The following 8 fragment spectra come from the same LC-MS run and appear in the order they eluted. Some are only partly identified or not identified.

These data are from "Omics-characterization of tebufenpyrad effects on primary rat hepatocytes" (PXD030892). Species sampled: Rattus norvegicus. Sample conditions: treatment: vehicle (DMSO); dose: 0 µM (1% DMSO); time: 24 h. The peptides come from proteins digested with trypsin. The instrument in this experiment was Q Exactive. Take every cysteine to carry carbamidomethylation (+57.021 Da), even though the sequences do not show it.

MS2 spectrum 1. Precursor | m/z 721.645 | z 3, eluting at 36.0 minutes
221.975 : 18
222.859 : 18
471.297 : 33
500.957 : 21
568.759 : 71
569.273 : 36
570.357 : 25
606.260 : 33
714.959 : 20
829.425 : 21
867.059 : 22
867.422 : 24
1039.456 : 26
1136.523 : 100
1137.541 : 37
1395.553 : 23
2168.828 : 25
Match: ECKEYCGVPGDGYEELTR as its M+1 isotope
P(correct): 0.60
Alternative assignments: none found
Assignments: [(867.422, "y7"), (1039.456, "y9"), (1136.523, "y10"), (568.759, "y10++")]

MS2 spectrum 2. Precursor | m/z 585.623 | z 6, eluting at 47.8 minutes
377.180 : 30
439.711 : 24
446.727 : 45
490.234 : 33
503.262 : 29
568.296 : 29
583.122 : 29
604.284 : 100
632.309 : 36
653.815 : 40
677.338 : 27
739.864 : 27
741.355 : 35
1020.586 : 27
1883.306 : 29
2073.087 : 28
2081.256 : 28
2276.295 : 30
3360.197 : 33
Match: RDPSVGEHTVEVLKDYGFSQEEIHQLHSDR as its M+1 isotope
P(correct): 0.90
Alternative assignments: none found
Chemical formula: C151H231N45O52
Backbone bonds with an ion: 10 of 29
Stretches of unproven order: R1-E7, V10-E11, L13-F18, S19-Q20, H24-H27, S28-R30
Assignments: [(377.180, "y3"), (446.727, "y7++"), (503.262, "y8++"), (632.309, "y10++"), (739.864, "y12++"), (741.355, "b7"), (439.711, "b8++"), (490.234, "b9++"), (604.284, "b11++"), (653.815, "b12++"), (677.338, "b18+++")]

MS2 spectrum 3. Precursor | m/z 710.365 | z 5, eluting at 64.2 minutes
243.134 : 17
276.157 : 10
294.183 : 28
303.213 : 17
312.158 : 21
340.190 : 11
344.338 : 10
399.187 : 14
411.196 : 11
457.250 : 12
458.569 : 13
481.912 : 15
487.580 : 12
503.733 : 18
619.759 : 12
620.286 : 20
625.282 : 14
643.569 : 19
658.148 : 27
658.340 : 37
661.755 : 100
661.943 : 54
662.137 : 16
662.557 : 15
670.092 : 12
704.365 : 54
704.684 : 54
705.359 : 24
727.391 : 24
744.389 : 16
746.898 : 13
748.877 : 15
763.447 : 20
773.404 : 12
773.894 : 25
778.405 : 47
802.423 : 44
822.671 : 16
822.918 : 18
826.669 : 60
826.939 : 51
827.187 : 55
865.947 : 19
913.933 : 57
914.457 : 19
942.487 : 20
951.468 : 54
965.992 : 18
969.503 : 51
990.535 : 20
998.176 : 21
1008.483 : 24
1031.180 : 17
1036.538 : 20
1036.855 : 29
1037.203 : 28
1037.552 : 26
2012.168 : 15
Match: EIPVDSPELKEALGHSIAQLNAQHNHIFYFK as its M+2 isotope
P(correct): 0.50
Alternative assignments: EIPVDSPELKEALGHSIAQLNAQHN[Deamidated]HIFYFK as its M+1 isotope, probability 0.20; EIPVDSPELKEALGHSIAQLN[Deamidated]AQHNHIFYFK as its M+1 isotope, probability 0.05
Assignments for the first candidate: [(294.183, "y2"), (457.250, "y3"), (865.947, "y14++"), (965.992, "y16++"), (998.176, "y26+++"), (1036.538, "y27+++"), (243.134, "b2"), (340.190, "b3"), (951.468, "y7-NH3")]

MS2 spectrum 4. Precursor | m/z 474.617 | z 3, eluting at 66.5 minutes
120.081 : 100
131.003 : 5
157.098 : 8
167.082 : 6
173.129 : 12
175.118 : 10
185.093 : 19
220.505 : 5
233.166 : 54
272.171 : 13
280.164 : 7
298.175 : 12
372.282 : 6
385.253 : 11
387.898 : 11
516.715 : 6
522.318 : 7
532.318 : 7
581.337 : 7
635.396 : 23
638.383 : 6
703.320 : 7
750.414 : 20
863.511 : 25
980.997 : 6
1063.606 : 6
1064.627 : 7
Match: FLPSLLDLHLPR as its M+1 isotope
P(correct): 0.99
Alternative assignments: none found
Chemical formula: C68H109N17O16
Backbone bonds with an ion: 8 of 11
Stretches of unproven order: F1-P3, S4-L5
Assignments: [(175.118, "y1"), (272.171, "y2"), (385.253, "y3"), (522.318, "y4"), (635.396, "y5"), (750.414, "y6"), (863.511, "y7"), (1063.606, "y9"), (532.318, "y9++"), (233.166, "a2"), (157.098, "internal-PS-CO"), (167.082, "internal-PS-H2O"), (185.093, "internal-PS"), (280.164, "internal-LPS-H2O"), (298.175, "internal-LPS"), (120.081, "Imm-F")]

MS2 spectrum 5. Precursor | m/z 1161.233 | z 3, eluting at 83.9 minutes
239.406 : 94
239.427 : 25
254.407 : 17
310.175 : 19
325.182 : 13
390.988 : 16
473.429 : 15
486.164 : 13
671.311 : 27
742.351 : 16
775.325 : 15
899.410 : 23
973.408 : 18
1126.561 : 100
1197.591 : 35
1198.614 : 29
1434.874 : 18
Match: WEAVNAAACDLAQEVADGGAALVAGGICQTSLYK as its M+2 isotope
P(correct): 0.60
Alternative assignments: none found
Assignments: [(310.175, "y2"), (1126.561, "y10"), (1197.591, "y11"), (671.311, "b6"), (742.351, "b7"), (973.408, "b9")]

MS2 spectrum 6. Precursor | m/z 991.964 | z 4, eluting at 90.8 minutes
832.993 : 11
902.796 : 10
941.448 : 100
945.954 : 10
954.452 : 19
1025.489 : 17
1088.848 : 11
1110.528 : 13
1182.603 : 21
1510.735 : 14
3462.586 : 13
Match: LDVDTSWQCLEYYAGLAASMAGEHIQLPGGSFGYTR as its M+1 isotope
P(correct): 0.60
Alternative assignments: none found
Assignments: [(941.448, "y9"), (1182.603, "y11"), (954.452, "y18++"), (1025.489, "y20++"), (1110.528, "y22++"), (945.954, "y18-NH3++")]

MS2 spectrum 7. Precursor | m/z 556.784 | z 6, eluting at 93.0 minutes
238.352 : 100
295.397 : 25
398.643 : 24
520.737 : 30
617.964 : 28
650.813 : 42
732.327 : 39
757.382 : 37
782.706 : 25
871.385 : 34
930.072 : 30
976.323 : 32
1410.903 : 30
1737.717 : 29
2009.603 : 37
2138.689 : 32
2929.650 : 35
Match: VHRQEDMGSLFYLMLDVLETGCHVLSRK as its M+2 isotope
P(correct): 0.60
Alternative assignments: none found
Assignments: [(757.382, "y13++"), (520.737, "b9++"), (650.813, "b11++"), (732.327, "b12++")]

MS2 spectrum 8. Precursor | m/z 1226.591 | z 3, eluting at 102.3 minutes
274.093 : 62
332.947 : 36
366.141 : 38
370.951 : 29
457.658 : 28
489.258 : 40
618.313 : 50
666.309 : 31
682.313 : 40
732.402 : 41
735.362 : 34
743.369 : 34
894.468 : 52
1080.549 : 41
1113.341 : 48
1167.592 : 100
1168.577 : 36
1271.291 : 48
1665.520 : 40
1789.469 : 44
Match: EKEENIDQEFVLMFSVVDENLSWYLEDNIK as its M+2 isotope
P(correct): 0.55
Alternative assignments: none found
Assignments: [(618.313, "y5"), (894.468, "y7"), (1080.549, "y8"), (1167.592, "y9"), (743.369, "b6")]